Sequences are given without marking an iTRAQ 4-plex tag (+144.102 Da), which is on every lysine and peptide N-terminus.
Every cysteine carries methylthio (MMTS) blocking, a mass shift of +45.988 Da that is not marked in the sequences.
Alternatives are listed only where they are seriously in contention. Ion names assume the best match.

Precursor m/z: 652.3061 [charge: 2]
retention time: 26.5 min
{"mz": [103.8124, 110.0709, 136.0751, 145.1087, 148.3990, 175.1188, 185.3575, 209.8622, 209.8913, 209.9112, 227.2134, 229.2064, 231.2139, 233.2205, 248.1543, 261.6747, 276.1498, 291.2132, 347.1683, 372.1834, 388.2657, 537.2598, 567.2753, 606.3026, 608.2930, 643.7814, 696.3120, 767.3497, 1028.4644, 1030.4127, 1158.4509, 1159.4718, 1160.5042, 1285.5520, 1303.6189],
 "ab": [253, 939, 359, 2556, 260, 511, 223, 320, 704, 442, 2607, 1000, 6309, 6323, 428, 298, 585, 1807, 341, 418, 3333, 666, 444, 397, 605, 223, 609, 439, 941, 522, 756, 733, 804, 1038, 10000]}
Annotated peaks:
136.0751 → Y immonium
145.1087 → tag ion
248.1543 → a1
276.1498 → b1
291.2132 → y1
388.2657 → y2
537.2598 → y3
567.2753 → b3
608.2930 → y4
696.3120 → b4
767.3497 → b5
1028.4644 → y7
Peptide: MYQEACPK, 0.99
Elemental formula: C50[13C]6H90N12[15N]2O15S3
Monoisotopic mass: 1302.6014 Da
Precursor mass error: -2.9 ppm
Bond coverage: 6 of 7
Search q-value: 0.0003

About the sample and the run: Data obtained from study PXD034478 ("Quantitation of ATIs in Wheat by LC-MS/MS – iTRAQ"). Species listed for the study: Triticum aestivum and Triticum turgidum subsp. durum. Sample conditions: material: wholemeal flour (grain); extract: total extractable protein (50% 1-propanol, Tris-HCl, DTT), tryptic peptides; itraq mix: control cultivar (114, 116) and ATI-silenced line (115, 117). Proteins were digested with trypsin. MS/MS acquired on Q Exactive HF.